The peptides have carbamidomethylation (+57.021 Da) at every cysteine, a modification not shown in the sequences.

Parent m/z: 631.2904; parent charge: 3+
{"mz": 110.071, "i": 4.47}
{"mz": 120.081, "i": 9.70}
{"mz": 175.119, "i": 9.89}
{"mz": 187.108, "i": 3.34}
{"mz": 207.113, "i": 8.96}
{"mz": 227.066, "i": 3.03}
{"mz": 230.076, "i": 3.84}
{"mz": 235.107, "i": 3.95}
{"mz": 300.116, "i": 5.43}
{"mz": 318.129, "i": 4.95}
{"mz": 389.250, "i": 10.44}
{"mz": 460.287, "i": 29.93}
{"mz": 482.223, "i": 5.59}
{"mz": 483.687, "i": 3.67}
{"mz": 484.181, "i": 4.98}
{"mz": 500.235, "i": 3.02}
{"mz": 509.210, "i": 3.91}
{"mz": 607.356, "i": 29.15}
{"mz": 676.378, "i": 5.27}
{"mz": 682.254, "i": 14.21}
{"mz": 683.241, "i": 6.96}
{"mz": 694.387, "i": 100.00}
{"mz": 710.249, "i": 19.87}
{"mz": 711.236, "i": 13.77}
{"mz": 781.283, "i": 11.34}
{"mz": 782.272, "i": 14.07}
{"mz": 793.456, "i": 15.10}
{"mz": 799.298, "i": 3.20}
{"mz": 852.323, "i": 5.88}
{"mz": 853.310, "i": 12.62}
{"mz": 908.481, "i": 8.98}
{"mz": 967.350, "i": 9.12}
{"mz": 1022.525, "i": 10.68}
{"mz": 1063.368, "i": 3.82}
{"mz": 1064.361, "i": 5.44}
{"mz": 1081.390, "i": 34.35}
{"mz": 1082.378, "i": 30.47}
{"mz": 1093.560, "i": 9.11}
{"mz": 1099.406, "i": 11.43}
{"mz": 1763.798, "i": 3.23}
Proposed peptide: [Gln->pyro-Glu]-QDWEHAAYDVSFATIR
Confidence: 99%
PTMs: cyclisation to pyroglutamate on the N-terminus
Molecular formula: C86H118N22O27
Calculated mass: 1890.8537 Da
Bonds covered: 8 of 15
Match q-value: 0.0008
Annotated peaks: y6 (694.387); b9-H2O (1081.390); b9-NH3 (1082.378); y4 (460.287); y5 (607.356); y7 (793.456); b9 (1099.406); y3 (389.250); y1 (175.119); imm(F) (120.081); b8-NH3 (967.350); y8 (908.481); int AY-CO (207.113); y6-H2O (676.378); b8-NH3++ (484.181); imm(H) (110.071); int AY (235.107); b8-H2O++ (483.687); int VS (187.108); y15-NH3 (1763.798); b2 (227.066)

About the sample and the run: Proteins were subjected to digestion with trypsin. The data come from Orbitrap Fusion Lumos.